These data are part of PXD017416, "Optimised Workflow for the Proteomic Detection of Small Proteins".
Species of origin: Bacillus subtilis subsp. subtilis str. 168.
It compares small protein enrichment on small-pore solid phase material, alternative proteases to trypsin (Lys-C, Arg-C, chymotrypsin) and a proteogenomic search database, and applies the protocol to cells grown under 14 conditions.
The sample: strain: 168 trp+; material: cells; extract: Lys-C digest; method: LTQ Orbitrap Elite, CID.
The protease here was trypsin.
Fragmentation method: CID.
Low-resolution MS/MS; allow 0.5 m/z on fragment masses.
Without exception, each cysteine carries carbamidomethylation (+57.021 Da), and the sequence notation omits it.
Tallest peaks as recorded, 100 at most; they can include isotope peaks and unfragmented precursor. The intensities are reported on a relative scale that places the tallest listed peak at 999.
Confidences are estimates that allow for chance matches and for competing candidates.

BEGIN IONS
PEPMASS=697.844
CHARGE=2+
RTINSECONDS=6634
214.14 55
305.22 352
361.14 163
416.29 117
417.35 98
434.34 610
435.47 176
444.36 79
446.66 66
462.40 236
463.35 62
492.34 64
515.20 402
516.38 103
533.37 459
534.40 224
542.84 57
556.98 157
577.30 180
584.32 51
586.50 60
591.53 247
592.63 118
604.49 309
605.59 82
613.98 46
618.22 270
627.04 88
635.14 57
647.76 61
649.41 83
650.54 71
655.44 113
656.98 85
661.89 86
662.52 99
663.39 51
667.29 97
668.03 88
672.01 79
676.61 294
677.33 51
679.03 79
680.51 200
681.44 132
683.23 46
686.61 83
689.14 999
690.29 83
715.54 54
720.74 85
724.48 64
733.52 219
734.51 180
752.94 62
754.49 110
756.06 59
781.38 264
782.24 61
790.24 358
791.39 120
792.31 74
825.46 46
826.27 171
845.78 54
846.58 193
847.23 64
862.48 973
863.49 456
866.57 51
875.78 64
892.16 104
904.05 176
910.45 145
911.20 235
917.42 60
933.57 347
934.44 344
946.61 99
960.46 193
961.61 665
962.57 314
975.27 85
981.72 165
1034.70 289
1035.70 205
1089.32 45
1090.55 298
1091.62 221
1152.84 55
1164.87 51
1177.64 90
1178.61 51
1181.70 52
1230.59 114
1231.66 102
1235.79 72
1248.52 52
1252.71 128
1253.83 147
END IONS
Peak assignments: y3 = 305.22; y4 = 434.34; y6 = 604.49; y7 = 733.52; y8 = 862.48; y9 = 933.57; y10 = 1034.70; y11 = 1181.70; y11^2 = 591.53; y12 = 1252.71; y12^2 = 627.04; b2 = 214.14; b4 = 462.40; b6 = 662.52; b9 = 961.61; b10 = 1090.55; b11 = 1177.64; y4-H2O = 416.29; y6-H2O = 586.50; y7-H2O = 715.54; b4-H2O = 444.36; b12-H2O = 1230.59; y5 or b5 = 533.37; prec-H2O^2 = 689.14; y4 isotope = 435.47; b4 isotope = 463.35; y6 isotope = 605.59; b6 isotope = 663.39; y8 isotope = 863.49; b9 isotope = 962.57; y10 isotope = 1035.70; b10 isotope = 1091.62; b11 isotope = 1178.61; b12-H2O isotope = 1231.66
Best hit: [Carbamyl]-VAFTAEEAVESAK
P(correct): 90%
Modifications: carbamylation on the N-terminus; Chemical formula: C60H95N15O23; Theoretical neutral mass: 1393.6725 Da; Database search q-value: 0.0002; Protein match: Succinate--CoA ligase [ADP-forming] subunit beta (sucC, P80886); Taxon: Bacillus subtilis; Residues whose order the peaks leave open: A8-V9, A12-K13